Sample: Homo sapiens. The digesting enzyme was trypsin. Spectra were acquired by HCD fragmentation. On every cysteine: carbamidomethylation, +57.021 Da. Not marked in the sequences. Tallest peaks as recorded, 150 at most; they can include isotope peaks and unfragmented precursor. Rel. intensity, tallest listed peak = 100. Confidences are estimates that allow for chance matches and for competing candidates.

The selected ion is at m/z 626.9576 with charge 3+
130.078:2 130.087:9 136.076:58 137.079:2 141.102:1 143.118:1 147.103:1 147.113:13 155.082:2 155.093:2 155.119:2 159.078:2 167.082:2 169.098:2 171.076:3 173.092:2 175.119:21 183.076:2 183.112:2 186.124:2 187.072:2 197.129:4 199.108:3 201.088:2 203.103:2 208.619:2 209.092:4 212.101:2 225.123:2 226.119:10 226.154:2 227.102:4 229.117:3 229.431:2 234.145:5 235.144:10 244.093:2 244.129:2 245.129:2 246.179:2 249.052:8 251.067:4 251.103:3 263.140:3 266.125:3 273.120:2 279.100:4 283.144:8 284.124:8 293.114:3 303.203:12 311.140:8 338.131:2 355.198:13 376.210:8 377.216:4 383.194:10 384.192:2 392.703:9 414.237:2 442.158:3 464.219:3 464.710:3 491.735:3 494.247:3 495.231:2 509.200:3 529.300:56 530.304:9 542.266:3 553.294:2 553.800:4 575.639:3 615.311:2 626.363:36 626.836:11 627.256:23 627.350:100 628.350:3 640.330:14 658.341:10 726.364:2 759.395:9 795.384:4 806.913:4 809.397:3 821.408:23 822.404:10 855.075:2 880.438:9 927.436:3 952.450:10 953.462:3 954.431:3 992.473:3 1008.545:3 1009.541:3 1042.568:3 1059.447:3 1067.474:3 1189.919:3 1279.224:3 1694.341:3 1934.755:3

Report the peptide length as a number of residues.
15 residues long.

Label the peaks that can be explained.
147.113 = y1 +K; 246.179 = y2 +V; 303.203 = y3 +G; 529.300 = y5 +PE; 658.341 = y6 +E; 821.408 = y7 +Y; 952.450 = y8 +M; 1067.474 = y9 +D; 186.124 = b3(2+) +NKK; 464.219 = b7(2+); 130.087 = y1-NH3; 414.237 = y4-H2O; 640.330 = y6-H2O; 226.119 = b2-NH3; 159.078 = int EG-CO; 187.072 = int EG; 199.108 = int EP-CO; 209.092 = int EP-H2O; 227.102 = int EP; 244.129 = int KD; 251.103 = int DY-CO; 279.100 = int DY; 284.124 = int PEG; 293.114 = int YE; 383.194 = int PEGV; 136.076 = Imm-Y; 137.079 = Imm-Y M+1; 530.304 = y5 M+1; 822.404 = y7 M+1

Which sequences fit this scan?
NKKDYYDMYEPEGVK
Est. probability: 99%

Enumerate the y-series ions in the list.
y1, y2, y3, y5, y6, y7, y8 and y9.

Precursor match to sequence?
The m/z should be 626.9575 in theory, so the error is +0.2 ppm.

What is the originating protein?
Chloride anion exchanger (SLC26A3, P40879), residues 522 to 536.